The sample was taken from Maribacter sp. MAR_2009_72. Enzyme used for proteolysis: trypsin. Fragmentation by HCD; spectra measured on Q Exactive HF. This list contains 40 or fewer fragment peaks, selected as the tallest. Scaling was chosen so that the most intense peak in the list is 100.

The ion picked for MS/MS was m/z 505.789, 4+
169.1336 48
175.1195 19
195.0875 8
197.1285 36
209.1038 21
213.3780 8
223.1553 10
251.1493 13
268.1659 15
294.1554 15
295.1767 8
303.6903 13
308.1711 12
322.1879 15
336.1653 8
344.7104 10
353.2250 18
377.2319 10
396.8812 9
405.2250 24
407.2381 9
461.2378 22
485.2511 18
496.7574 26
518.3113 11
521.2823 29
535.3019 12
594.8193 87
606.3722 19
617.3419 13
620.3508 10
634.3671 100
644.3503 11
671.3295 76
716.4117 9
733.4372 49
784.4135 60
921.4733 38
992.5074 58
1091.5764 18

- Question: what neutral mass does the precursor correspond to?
  From (m/z − 1.00728) × 4 we get 2019.127 Da.

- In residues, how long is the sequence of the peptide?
  The peptide has 17 residues.

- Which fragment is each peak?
  169.13 is VP-CO internal, 175.12 is y1, 195.09 is GH internal, 197.13 is VP internal, 209.10 is AH internal, 223.16 is HI-CO internal, 251.15 is HI internal, 268.17 is PVA internal, 294.16 is b3, 308.17 is GHI internal, 322.19 is y2, 336.17 is y4 2+, 396.88 is y9 3+, 405.23 is PVAH internal, 407.24 is b4, 461.24 is y6 2+, 485.25 is y3, 496.76 is y7 2+, 518.31 is PVAHI internal, 521.28 is b5, 594.82 is y9 2+, 606.37 is a6, 617.34 is b6-NH3, 634.37 is b6, 644.35 is y10 2+, 671.33 is y4, 716.41 is b7-NH3, 733.44 is b7, 784.41 is y5, 921.47 is y6, 992.51 is y7, 1091.58 is y8

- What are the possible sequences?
  VGHINLVVPVAHIWYFR
Reliability: almost certain
Not ruled out: none close

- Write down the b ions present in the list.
  b3, b4, b5, b6 and b7.

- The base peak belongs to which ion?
  That's b6 at m/z 634.3671, in other words the first 6 residues (VGHINL), charge 1+.

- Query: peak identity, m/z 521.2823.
  m/z 521.2823 is assigned as b5, that is, the first 5 residues (VGHIN), charge 1+.

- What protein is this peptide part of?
  DNA-directed RNA polymerase subunit beta' (rpoC, A0ABY0U333, Maribacter dokdonensis), residues 98 to 114 (not unique: other genes encoding it, 1).